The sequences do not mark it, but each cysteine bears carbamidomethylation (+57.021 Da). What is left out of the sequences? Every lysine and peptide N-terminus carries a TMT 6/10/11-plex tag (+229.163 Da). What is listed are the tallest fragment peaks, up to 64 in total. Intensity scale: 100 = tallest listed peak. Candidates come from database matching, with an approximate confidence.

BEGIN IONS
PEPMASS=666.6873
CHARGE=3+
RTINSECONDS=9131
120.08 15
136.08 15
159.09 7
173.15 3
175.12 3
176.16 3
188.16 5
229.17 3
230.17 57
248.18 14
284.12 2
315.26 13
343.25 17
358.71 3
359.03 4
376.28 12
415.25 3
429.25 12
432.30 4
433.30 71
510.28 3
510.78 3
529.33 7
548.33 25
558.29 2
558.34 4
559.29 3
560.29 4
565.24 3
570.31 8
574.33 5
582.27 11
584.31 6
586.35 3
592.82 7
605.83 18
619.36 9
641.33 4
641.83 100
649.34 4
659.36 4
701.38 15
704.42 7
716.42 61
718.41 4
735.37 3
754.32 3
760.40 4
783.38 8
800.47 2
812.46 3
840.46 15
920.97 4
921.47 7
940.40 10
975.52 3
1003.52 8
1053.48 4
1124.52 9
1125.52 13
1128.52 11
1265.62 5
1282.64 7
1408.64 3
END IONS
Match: LWGDRYFDPAN[Deamidated]GK, 0.99
Chemical formula: C87[13C]8H138N20[15N]2O25
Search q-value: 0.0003
Protein match: Elongation factor 2 (EEF2, P13639)
Species: Homo sapiens
Residues the ladder does not order: none
Assignments: 376.28 y_1, 433.30 y_2, 548.33 y_3, 619.36 y_4, 716.42 y_5, 358.71 y_5++, 649.34 y_9++, 343.25 b_1, 529.33 b_2, 586.35 b_3, 701.38 b_4, 429.25 b_5++, 510.78 b_6++, 584.31 b_7++, 1282.64 b_8, 641.83 b_8++, 783.38 b_11++, 840.46 b_5-NH3, 1003.52 b_6-NH3, 1265.62 b_8-NH3, 315.26 a_1, 284.12 int DPA, 582.27 int DRYF, 120.08 imm. F, 136.08 imm. Y, 159.09 imm. W, 230.17 tag ion

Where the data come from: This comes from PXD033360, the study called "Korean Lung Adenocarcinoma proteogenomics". The sample material stems from Homo sapiens. Sample conditions: material: lung tissue; clinical group: never-smoker lung adenocarcinoma without EGFR or ALK alteration; extract: tryptic peptides, high-pH reversed-phase fraction, global proteome; fraction: 7. The peptides come from proteins digested with trypsin. Instrument: Q Exactive (fragmentation by HCD).